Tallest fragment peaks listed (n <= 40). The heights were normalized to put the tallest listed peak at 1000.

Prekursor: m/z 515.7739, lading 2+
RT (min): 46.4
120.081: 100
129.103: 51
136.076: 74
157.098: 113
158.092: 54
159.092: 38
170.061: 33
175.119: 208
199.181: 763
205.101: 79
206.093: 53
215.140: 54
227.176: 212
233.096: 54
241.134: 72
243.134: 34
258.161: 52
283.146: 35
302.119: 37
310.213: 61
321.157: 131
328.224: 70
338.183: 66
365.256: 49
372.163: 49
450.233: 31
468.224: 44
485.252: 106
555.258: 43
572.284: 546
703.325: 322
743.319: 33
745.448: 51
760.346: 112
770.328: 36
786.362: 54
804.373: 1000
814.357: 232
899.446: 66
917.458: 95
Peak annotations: 175.119 = y1; 338.183 = y2; 485.252 = y3; 572.284 = y4; 703.325 = y5; 804.373 = y6; 917.458 = y7; 227.176 = b2; 328.224 = b3; 158.092 = y1-NH3; 321.157 = y2-NH3; 468.224 = y3-NH3; 555.258 = y4-NH3; 786.362 = y6-H2O; 899.446 = y7-H2O; 310.213 = b3-H2O; 199.181 = a2; 205.101 = internal-TM-CO; 215.140 = internal-LT; 233.096 = internal-TM; 120.081 = immonium F; 136.076 = immonium Y
Interpretation: LLTMSFYR - 99%
Modifications: none
Calculated monoisotopic mass: 1029.5317 Da
Mass error: +1.5 ppm
Protein: Phospholipase D2 (PLD2, O14939)
Residues: 173-180
Species: Homo sapiens
Order not fixed by the main ion series: none

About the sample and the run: Sampled organism(s): Homo sapiens. The proteins were cleaved with trypsin. Fragmentation used: HCD.